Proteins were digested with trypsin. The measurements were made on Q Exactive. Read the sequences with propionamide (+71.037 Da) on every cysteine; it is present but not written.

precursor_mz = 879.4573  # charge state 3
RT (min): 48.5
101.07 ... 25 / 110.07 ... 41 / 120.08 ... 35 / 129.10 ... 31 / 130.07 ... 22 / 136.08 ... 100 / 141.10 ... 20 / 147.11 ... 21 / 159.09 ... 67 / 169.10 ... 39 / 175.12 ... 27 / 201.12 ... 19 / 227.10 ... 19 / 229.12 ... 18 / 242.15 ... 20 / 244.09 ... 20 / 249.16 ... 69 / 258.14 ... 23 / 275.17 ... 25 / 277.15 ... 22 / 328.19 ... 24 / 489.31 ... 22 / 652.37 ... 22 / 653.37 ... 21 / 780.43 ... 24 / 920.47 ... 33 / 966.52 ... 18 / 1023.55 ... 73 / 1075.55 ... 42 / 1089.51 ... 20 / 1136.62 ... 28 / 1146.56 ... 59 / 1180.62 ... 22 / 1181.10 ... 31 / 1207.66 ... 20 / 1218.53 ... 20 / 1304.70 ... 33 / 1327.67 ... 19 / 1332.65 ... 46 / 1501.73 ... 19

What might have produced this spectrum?
IYDQMLRPEWPALGSVQYTIQK
Estimated probability: 0.99

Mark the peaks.
147.11: y1, 275.17: y2, 489.31: y4, 652.37: y5, 780.43: y6, 966.52: y8, 1023.55: y9, 1136.62: y10, 1207.66: y11, 1304.70: y12, 1180.62: y20^2, 277.15: b2, 920.47: b7, 1146.56: b9, 1332.65: b10, 129.10: y1-18, 258.14: y2-17, 249.16: a2, 141.10: PA-28 internal, 169.10: PA internal, 227.10: PE internal, 242.15: IQ internal, 244.09: DQ internal, 101.07: imm(Q), 136.08: imm(Y), 159.09: imm(W)

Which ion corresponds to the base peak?
The signal at m/z 136.08 is annotated imm(Y): the immonium ion of tyrosine.

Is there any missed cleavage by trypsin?
Missed sites: 0.

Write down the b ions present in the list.
b2, b7, b9 and b10.